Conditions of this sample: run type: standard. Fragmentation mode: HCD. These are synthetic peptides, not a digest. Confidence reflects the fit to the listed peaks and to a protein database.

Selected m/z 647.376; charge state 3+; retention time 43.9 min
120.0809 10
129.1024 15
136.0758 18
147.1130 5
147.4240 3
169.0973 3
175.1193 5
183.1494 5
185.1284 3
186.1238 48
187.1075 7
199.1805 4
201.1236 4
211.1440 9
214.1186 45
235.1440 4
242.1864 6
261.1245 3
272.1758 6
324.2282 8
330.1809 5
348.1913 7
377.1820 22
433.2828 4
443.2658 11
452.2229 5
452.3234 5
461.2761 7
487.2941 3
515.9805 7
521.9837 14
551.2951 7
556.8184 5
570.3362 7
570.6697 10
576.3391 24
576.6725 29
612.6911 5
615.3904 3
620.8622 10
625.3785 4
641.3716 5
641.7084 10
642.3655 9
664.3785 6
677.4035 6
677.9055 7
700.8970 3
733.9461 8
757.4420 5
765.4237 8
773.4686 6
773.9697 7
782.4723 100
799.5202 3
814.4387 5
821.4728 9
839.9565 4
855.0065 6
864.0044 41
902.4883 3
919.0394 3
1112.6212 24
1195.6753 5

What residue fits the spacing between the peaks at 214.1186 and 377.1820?
A gap of 163.0634 fits tyrosine (Y), residue mass 163.0633.

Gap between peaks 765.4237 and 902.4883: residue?
The residue matching the gap of 137.0646 is histidine (H), residue mass 137.0589.

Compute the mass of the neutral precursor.
Applying (m/z − 1.00728) × 3 yields 1939.106 Da.

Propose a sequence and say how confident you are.
NVYPLLKPLHTIVGYGR
ID confidence: confident, 99%
Next best: none in contention

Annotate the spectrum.
136.0758 Imm-Y, 175.1193 y1, 183.1494 internal PL-CO, 186.1238 a2, 211.1440 internal PL, 214.1186 b2, 242.1864 internal LK, 261.1245 internal YP, 324.2282 internal PLL, 377.1820 b3, 452.2229 y4, 452.3234 internal PLLK, 487.2941 internal YPLL, 521.9837 y14(3+), 551.2951 y5, 556.8184 y10(2+), 576.3391 y15(3+), 576.6725 y15(3+) 13C, 620.8622 y11(2+), 641.3716 precursor-H2O(3+), 641.7084 precursor-H2O(3+) 13C, 664.3785 y6, 677.4035 y12(2+), 677.9055 y12(2+) 13C, 733.9461 y13(2+), 765.4237 y7, 773.4686 b14(2+), 773.9697 b14(2+) 13C, 782.4723 y14(2+), 864.0044 y15(2+), 902.4883 y8, 1112.6212 y10